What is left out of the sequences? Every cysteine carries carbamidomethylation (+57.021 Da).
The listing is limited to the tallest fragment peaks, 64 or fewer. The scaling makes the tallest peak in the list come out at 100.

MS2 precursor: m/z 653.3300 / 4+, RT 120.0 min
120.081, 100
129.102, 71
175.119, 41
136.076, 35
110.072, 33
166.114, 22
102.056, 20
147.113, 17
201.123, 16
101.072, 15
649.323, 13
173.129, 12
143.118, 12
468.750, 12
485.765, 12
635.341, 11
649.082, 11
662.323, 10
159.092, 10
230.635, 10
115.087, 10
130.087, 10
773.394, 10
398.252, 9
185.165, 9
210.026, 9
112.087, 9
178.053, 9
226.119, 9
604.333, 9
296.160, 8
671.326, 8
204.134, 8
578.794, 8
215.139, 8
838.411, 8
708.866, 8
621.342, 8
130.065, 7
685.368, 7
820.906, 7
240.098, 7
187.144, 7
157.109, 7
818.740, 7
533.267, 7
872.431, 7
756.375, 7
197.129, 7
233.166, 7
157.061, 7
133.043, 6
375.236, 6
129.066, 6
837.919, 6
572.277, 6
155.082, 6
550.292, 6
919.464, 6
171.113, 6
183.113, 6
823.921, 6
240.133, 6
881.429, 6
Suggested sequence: RQLPFRGDEGIFEESFIEERR, firm, 99%
Formula: C115H176N34O36; Calculated mass: 2609.2986 Da; Share of listed intensity explained: 51%; Bonds covered: 13 of 20; Order not shown by the fragments: Q2-L3, P4-D8, F16-E18
Peaks accounted for: imm(Q) at 101.072, imm(E) at 102.056, imm(R-NH3) at 112.087, imm(F) at 120.081, int. GI-CO at 143.118, y1-H2O at 157.109, y2++ at 166.114, int. GI at 171.113, y1 at 175.119, y3++ at 230.635, b3 at 398.252, y7++ at 468.750, b8++ at 485.765, y8++ at 533.267, b9++ at 550.292, y4-NH3 at 572.277, b10++ at 578.794, b11++ at 635.341, precursor-NH3++++ at 649.082, y10-H2O++ at 662.323, y10++ at 671.326, y5-NH3 at 685.368, b12++ at 708.866, y12++ at 756.375, b13++ at 773.394, y20+++ at 818.740, y13++ at 820.906, b14++ at 837.919, b15-H2O++ at 872.431, b15++ at 881.429, y7-NH3 at 919.464

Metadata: Source species: Homo sapiens. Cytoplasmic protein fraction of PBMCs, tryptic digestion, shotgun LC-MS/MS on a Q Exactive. Recorded for this sample: material: peripheral blood mononuclear cells; treatment: inflammatory stimulation; extract: cytoplasmic protein fraction; method: Q Exactive, shotgun LC-MS/MS. The enzyme used for digestion was trypsin. Fragmentation: HCD.